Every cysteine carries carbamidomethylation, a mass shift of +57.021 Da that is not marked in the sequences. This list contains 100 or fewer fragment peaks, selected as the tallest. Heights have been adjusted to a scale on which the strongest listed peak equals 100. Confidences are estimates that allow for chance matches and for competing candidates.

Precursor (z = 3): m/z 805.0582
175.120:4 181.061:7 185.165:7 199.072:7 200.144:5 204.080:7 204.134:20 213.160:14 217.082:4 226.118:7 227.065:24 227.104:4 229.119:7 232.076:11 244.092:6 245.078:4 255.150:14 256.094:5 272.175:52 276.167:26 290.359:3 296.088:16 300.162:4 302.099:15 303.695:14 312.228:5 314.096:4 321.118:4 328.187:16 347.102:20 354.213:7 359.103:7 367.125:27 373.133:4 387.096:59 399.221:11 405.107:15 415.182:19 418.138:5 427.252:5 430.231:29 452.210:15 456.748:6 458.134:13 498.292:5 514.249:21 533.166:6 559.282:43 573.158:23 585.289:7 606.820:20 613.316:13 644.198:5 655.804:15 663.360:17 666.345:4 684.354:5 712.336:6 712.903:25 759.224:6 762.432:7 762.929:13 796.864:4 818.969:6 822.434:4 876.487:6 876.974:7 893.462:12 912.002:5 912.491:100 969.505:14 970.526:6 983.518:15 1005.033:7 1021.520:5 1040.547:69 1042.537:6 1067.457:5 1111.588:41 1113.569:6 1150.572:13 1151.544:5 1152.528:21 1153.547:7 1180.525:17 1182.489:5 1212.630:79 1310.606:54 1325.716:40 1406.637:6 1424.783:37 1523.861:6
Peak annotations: y1 175.120, y2 276.167, y5 559.282, y8 912.491, y8^2 456.748, y9 983.518, y10 1040.547, y11 1111.588, y12 1212.630, y12^2 606.820, y13 1325.716, y13^2 663.360, y14 1424.783, y14^2 712.903, y15 1523.861, y15^2 762.432, y16^2 818.969, y17^2 876.487, y18^2 912.002, y19^2 969.505, y20^2 1005.033, b2 245.078, b3 405.107, y7-18^2 399.221, b2-18 227.065, b3-18 387.096, b4-18 458.134, b5-18 573.158, b6-18 644.198, b7-18 759.224, a2 217.082, internal LV-28 185.165, internal CA-28 204.080, internal LV 213.160, internal PQ 226.118, internal DL 229.119, internal CA 232.076, internal DAD 302.099, internal LVV 312.228, internal DLV 328.187, internal DCA 347.102, internal PQK 354.213, internal ADAD 373.133, internal DADL 415.182, internal CADA 418.138, internal DLVV 427.252, y15^2 13C 762.929
Top hit: EDCADADLVVITAGAPQKPGETR
ID confidence: firm, 99%
Modified residues: only the fixed ones; Monoisotopic mass: 2412.1591 Da; Precursor error: -2.6 ppm; Matched intensity: 64%; Protein match: L-lactate dehydrogenase (ldh, P26283); Protein positions: 72-94; Taxon: Streptococcus mutans; Neutral mass: 2412.153 Da; Termini: one end was not made by the enzyme; Stretches of unproven order: E1-D2, P16-K18, P19-E21

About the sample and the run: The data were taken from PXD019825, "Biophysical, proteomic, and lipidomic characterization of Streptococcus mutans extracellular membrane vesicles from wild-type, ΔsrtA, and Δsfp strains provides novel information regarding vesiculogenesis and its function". Organism(s): Streptococcus mutans serotype C. The sample: material: cytoplasmic membrane; medium: Terleckyj defined medium; genotype: sfp deletion. Enzymatic digestion was performed using trypsin. Mass spectrometer used: Q Exactive HF.